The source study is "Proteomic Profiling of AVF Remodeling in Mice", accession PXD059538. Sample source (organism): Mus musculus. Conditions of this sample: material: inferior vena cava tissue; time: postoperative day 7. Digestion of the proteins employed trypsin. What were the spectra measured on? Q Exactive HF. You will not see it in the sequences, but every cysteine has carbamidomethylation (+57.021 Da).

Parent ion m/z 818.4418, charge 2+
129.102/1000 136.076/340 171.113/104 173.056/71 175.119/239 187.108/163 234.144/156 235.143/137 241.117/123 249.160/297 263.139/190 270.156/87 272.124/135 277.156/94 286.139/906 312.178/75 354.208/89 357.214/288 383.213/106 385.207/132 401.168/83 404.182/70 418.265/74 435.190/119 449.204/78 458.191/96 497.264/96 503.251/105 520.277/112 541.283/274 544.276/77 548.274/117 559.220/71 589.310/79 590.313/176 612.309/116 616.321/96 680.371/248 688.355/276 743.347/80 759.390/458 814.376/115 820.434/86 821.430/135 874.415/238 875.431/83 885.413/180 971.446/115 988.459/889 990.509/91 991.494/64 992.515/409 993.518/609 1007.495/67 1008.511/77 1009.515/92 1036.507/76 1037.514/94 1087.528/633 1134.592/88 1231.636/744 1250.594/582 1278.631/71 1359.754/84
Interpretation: YIKPTCAEALAAISK
Certainty: fairly confident
Chemical formula: C73H122N18O22S
Precursor mass error: -0.7 ppm
Share of listed intensity explained: 24%
Bond coverage: 5 of 14
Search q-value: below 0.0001
Protein: Carboxypeptidase B2 (Cpb2, Q9JHH6)
Taxon: Mus musculus
Identified fragments: 129.102 [y_1-H2O], 136.076 [imm Y], 234.144 [y_2], 249.160 [a_2], 277.156 [b_2], 418.265 [y_4], 616.321 [y_12++], 680.371 [y_13++], 1134.592 [y_11], 1231.636 [y_12], 1359.754 [y_13]